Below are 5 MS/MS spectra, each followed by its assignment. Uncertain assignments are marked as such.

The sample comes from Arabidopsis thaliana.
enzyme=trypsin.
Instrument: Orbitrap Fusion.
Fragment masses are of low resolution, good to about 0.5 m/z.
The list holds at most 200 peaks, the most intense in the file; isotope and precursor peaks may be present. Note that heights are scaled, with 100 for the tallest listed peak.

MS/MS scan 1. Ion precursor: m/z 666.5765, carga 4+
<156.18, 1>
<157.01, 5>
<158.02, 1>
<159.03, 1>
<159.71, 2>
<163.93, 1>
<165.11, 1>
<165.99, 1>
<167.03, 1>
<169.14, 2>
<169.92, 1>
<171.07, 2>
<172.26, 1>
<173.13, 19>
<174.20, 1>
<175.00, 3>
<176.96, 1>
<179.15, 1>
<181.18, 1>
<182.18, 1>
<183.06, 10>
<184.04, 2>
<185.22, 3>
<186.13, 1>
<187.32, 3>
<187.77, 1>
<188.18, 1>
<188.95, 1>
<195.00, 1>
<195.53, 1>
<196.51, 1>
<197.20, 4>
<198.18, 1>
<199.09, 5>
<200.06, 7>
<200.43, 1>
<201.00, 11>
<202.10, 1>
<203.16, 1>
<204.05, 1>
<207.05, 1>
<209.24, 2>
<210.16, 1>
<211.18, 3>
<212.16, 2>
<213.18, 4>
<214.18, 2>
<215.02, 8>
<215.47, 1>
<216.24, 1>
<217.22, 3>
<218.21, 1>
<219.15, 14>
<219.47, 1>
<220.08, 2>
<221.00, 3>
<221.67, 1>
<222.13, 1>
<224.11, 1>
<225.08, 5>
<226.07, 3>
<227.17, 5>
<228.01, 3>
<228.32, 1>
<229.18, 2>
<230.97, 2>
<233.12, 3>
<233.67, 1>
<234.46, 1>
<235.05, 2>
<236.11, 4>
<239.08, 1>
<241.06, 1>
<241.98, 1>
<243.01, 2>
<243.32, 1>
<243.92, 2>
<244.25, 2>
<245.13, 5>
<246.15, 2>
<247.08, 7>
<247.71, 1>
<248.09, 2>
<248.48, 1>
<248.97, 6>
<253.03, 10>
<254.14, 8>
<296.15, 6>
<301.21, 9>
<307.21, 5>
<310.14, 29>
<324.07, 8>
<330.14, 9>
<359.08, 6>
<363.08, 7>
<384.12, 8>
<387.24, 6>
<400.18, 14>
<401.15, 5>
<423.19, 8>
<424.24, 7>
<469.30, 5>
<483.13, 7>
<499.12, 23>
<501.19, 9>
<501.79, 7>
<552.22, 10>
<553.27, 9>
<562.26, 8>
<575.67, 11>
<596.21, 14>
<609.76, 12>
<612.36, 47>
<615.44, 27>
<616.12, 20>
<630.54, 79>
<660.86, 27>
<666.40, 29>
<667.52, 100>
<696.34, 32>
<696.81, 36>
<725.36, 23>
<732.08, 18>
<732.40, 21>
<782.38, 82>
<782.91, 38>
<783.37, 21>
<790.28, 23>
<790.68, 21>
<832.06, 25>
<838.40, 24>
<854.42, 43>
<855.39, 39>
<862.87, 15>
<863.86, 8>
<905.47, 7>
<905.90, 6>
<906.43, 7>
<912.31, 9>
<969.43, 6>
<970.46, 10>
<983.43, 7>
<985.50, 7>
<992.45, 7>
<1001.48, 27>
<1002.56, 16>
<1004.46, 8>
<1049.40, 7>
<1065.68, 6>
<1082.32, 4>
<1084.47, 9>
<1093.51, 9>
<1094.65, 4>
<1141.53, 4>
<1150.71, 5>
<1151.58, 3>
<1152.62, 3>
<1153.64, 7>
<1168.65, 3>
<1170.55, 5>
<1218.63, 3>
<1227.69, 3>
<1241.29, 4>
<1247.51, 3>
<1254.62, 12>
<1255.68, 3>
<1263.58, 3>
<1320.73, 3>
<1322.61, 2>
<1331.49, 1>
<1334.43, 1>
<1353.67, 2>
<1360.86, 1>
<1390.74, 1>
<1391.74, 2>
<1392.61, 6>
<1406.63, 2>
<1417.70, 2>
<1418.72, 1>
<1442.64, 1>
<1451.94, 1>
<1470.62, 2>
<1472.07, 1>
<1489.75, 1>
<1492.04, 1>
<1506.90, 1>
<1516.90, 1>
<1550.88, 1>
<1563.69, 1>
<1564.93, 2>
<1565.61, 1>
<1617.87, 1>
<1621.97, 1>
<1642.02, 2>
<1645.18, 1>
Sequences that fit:
1. DHM(ox)VLLEFVTAAGITH(cam)GMDELYK, tentative
2. DHM(ox)VLLEFVTAAGITHGM(cam)DELYK, doubtful
Positional isomers that this scan does not fully resolve.
Fragment assignments (best match):
ion	m/z
a2	225.08
b2	253.03
y2	310.14
b3	400.18
b3 M+1	401.15
y3	423.19
b4	499.12
b8²⁺	501.19
y4	552.22
b5	612.36
y11²⁺	660.86
y12²⁺	696.81
b6	725.36
y13²⁺	732.08
y14²⁺	782.38
y15²⁺	832.06
y7-NH3	838.40
b7	854.42
y7	855.39
y17²⁺	970.46
b8-H2O	983.43
b8	1001.48
b8 M+1	1002.56
y8	1049.40
b11-H2O	1254.62
b11-H2O M+1	1255.68
y10	1263.58
y11	1320.73
y12	1391.74

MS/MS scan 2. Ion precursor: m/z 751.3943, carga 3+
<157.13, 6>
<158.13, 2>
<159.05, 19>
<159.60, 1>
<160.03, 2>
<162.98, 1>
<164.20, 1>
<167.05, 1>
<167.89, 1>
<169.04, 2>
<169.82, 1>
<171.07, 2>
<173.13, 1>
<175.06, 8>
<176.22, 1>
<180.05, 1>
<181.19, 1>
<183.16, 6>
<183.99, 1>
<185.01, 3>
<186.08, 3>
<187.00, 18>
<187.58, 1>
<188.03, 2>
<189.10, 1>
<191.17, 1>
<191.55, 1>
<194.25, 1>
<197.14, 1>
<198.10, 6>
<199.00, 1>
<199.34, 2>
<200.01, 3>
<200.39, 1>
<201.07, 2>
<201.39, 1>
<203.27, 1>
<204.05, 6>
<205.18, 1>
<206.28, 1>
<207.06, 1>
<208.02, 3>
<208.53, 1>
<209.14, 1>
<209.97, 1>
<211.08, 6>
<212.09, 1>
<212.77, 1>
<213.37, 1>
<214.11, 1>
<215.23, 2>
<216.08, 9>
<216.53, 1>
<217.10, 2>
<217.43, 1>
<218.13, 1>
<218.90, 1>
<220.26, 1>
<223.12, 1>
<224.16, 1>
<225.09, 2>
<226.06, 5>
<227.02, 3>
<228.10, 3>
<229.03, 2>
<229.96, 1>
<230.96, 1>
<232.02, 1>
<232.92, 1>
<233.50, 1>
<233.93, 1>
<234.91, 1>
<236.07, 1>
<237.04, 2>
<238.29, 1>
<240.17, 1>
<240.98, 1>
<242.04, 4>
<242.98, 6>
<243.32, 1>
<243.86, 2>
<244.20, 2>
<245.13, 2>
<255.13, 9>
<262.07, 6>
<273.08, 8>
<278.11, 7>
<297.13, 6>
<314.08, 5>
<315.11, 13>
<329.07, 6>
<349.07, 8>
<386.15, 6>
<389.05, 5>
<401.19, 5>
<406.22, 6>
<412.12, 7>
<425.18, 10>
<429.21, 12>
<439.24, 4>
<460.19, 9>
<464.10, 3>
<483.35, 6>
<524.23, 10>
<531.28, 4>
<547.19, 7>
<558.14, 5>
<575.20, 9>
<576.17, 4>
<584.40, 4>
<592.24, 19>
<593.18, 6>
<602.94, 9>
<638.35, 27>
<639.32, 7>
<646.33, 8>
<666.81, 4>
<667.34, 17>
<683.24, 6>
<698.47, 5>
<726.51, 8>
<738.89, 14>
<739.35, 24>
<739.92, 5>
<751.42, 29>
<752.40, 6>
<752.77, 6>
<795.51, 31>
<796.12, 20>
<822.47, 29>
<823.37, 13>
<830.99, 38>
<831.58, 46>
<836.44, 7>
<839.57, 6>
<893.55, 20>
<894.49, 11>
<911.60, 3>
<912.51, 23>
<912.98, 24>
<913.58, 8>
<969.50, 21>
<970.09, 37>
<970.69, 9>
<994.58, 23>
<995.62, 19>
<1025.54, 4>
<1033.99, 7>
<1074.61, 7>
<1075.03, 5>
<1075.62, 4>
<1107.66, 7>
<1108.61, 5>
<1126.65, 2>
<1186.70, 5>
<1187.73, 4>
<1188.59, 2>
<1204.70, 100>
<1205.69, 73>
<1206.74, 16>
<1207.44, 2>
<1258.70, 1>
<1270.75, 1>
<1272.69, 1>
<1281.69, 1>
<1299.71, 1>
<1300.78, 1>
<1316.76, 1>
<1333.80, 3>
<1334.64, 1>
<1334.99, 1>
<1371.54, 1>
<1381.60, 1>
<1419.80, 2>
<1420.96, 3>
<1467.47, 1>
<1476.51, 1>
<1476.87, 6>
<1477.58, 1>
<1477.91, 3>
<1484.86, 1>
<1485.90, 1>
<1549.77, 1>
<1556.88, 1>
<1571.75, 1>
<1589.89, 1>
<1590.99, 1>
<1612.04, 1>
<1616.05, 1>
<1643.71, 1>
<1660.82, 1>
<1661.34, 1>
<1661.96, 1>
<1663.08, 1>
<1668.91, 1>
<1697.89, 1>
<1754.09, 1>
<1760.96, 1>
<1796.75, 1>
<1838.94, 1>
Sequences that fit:
1. NAQN(deam)YAIGSKPLTAALNVYSR, tentative
2. N(deam)AQNYAIGSKPLTAALNVYSR, doubtful
3. NAQ(deam)NYAIGSKPLTAALNVYSR, doubtful
Positional isomers that this scan does not fully resolve.
Fragment assignments (best match):
ion	m/z
y1-H2O	157.13
y1	175.06
b3-NH3	297.13
b3	314.08
a4	401.19
b4-NH3	412.12
y3	425.18
b4	429.21
y4	524.23
b5-NH3	575.20
b5-NH3 M+1	576.17
b5	592.24
b5 M+1	593.18
y11²⁺	602.94
y5	638.35
y5 M+1	639.32
b6-NH3	646.33
y12²⁺	667.34
y14²⁺	739.35
y15²⁺	795.51
y7	822.47
y7 M+1	823.37
y16²⁺	830.99
y8	893.55
y8 M+1	894.49
y17²⁺	912.98
y18²⁺	970.09
y9	994.58
y19²⁺	1033.99
y10	1107.66
y10 M+1	1108.61
y11-H2O	1186.70
y11-H2O M+1	1187.73
y11	1204.70
y11 M+1	1205.69
y14	1476.87

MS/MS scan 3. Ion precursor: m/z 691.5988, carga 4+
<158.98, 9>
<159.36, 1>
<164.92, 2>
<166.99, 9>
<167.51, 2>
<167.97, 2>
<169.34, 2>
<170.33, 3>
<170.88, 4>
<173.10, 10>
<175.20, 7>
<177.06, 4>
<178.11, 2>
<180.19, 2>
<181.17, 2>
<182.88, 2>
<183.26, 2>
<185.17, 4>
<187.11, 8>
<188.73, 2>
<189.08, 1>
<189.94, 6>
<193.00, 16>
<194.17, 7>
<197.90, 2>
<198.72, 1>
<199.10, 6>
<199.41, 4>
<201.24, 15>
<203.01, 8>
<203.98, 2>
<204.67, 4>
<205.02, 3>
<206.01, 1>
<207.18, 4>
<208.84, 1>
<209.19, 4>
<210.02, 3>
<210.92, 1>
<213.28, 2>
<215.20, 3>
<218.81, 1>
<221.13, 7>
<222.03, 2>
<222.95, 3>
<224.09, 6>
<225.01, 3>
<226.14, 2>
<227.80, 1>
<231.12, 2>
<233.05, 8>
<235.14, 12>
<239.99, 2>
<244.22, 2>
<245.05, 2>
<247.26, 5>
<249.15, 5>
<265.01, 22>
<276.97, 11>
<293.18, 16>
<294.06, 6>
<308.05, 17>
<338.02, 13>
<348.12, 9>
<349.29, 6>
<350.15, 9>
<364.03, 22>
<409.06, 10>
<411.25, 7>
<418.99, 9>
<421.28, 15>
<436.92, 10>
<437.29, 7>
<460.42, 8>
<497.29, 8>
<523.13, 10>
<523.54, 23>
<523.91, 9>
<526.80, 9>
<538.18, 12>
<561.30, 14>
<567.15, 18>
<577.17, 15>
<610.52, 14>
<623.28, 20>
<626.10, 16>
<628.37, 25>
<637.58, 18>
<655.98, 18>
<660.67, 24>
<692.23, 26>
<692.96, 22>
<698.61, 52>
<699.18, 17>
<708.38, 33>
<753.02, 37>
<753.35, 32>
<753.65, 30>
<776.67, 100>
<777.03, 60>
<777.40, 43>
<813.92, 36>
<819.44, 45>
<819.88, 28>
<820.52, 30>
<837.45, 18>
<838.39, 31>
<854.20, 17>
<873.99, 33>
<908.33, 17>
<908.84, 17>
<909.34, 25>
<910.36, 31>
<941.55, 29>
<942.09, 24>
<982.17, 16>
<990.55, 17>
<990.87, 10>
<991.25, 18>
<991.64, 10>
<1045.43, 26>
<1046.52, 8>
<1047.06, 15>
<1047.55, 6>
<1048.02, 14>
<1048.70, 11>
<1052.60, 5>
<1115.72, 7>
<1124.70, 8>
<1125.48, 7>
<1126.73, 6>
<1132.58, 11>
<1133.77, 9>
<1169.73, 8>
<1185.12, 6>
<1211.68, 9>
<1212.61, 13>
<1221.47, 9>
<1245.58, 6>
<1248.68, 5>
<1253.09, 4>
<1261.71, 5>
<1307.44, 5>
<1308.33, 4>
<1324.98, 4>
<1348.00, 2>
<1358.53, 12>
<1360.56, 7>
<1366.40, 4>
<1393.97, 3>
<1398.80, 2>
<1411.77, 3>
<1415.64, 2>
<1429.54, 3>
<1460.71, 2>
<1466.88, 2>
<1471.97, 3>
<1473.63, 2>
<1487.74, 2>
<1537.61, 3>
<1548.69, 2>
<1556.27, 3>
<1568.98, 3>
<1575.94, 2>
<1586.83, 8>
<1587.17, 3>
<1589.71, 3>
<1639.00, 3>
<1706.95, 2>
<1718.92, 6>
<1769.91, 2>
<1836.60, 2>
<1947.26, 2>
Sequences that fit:
1. SGYEAYLVTH(cam)NLLISHAEAVEAYR, leaning
Fragment assignments:
ion	m/z
y1	175.20
b3	308.05
y2	338.02
b4	437.29
y9²⁺ or y14-H2O³⁺	523.54
y4	538.18
y11²⁺	623.28
y18³⁺	698.61
y6	708.38
y19³⁺	753.02
y20³⁺	776.67
y21³⁺ or y7-H2O	819.44
y7	837.45
y22³⁺	873.99
y8	908.33
y17²⁺	990.55
y9	1045.43
y9 M+1	1046.52
y18²⁺	1047.06
y10	1132.58
y10 M+1	1133.77
y11	1245.58
y12	1358.53
y13	1471.97
b15	1718.92

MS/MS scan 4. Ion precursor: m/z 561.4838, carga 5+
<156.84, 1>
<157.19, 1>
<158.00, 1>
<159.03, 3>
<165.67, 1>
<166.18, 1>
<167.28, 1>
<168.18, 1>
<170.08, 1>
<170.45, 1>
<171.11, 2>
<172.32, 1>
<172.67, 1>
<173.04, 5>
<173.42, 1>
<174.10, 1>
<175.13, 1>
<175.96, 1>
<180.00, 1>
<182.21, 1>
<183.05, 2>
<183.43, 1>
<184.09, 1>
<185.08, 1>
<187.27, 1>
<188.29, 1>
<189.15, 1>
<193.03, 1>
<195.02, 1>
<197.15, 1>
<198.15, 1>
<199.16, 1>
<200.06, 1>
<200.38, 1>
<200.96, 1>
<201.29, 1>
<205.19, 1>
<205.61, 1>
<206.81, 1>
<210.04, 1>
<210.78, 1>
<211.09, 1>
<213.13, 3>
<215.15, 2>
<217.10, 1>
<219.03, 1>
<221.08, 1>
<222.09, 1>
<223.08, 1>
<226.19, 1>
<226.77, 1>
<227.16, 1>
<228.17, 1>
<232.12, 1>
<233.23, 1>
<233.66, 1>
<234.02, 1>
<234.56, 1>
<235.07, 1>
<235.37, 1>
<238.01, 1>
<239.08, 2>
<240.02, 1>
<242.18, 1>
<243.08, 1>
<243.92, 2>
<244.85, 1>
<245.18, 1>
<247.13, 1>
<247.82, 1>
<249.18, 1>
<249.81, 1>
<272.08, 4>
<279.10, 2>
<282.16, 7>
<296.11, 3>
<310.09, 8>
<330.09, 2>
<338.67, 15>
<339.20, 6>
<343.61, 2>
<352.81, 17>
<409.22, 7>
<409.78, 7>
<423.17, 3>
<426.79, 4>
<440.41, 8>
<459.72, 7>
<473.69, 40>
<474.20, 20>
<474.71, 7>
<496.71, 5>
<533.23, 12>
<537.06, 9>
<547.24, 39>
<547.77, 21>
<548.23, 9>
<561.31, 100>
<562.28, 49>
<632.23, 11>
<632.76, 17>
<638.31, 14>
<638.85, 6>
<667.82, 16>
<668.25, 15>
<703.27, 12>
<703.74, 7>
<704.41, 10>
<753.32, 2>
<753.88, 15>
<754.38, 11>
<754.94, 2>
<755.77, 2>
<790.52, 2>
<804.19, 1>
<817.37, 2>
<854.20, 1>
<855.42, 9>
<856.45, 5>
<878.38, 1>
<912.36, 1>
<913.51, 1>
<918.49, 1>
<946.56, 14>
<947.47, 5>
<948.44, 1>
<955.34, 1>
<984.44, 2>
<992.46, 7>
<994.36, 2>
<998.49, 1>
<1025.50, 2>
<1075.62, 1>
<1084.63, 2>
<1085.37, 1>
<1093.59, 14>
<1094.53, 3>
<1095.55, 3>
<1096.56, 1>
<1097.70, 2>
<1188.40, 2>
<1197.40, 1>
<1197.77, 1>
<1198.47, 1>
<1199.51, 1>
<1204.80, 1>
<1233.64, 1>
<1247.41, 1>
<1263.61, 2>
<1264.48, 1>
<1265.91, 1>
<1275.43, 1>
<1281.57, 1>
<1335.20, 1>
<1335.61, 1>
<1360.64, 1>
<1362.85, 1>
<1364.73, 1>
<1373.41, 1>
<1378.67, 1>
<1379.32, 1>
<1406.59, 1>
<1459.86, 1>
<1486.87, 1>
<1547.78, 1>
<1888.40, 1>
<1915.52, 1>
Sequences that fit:
1. RDHMVLLE(cam)FVTAAGITHGMDELYK, tentative
2. RDHM(cam)VLLEFVTAAGITHGMDELYK, doubtful
3. RDH(cam)MVLLEFVTAAGITHGMDELYK, doubtful
Positional isomers that this scan does not fully resolve.
Fragment assignments (best match):
ion	m/z
b2	272.08
y2	310.09
b3	409.22
y3	423.17
y8²⁺	496.71
y9²⁺	547.24
y11²⁺	632.76
y12²⁺	667.82
y13²⁺	703.27
y14²⁺	753.88
b14-H2O²⁺	790.52
y7	855.42
y7 M+1	856.45
y8	992.46
y9-H2O	1075.62
y9	1093.59
y9 M+1	1094.53
y11	1263.61
y11 M+1	1264.48

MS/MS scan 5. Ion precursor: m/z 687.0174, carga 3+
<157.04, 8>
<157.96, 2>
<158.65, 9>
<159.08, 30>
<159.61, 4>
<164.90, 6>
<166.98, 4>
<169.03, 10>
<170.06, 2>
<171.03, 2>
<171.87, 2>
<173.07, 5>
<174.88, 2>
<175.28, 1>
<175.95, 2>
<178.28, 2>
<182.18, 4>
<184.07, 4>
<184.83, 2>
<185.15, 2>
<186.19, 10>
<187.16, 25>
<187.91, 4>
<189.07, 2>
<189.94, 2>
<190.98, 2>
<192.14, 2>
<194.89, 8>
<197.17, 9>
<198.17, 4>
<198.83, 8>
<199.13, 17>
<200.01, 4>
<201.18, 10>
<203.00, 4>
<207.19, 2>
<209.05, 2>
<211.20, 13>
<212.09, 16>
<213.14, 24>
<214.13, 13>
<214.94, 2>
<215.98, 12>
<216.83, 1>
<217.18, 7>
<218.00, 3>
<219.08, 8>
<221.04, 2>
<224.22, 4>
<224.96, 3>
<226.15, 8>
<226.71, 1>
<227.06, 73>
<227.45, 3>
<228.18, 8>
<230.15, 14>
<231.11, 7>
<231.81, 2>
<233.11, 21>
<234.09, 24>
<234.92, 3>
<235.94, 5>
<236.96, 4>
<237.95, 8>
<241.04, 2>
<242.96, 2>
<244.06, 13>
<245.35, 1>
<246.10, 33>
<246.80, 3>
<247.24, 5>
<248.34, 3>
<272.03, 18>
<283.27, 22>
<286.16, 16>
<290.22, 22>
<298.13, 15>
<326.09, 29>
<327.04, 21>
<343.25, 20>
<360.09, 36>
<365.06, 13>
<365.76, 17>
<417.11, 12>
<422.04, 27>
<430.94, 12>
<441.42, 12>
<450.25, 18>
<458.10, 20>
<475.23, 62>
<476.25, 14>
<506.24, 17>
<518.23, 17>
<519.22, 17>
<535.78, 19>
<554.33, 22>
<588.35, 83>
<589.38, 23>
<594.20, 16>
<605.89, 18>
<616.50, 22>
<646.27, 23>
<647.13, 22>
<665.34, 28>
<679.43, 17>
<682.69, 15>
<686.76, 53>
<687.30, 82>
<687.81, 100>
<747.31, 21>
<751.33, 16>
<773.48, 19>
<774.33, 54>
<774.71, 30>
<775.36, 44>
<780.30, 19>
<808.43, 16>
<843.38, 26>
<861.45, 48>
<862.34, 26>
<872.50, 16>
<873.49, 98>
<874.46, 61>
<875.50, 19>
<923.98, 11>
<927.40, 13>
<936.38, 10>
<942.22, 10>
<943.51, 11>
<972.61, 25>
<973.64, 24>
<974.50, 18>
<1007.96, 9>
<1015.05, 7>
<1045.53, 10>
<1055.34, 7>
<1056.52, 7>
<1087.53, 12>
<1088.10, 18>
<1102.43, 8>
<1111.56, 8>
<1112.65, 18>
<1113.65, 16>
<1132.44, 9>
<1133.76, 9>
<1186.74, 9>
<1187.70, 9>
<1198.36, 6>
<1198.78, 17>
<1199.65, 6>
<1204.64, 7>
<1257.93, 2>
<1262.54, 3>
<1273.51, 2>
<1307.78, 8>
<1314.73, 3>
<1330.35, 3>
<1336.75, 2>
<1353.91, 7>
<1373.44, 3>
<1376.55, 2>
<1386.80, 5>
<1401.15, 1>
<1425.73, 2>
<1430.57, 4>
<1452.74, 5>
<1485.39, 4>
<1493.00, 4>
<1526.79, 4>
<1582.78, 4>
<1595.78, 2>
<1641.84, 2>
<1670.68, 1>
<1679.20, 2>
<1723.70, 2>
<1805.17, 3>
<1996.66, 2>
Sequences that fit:
1. AAM(ox)LDQTNPEVVSVLN(deam)NVK, fairly confident
2. AAM(ox)LDQTNPEVVSVLNN(deam)VK, doubtful
Positional isomers that this scan does not fully resolve.
PTMs: oxidation on M3 and deamidation on N16
Fragment assignments (best match):
ion	m/z
y2	246.10
b3-H2O	272.03
b3	290.22
y3-NH3	343.25
y3	360.09
y4	475.23
y4 M+1	476.25
b5	518.23
y5	588.35
y5 M+1	589.38
b11²⁺	594.20
b6	646.27
b7	747.31
y7	774.33
b8-H2O	843.38
b8	861.45
b8 M+1	862.34
y8	873.49
y8 M+1	874.46
y9	972.61
b10	1087.53
y11	1198.78
y11 M+1	1199.65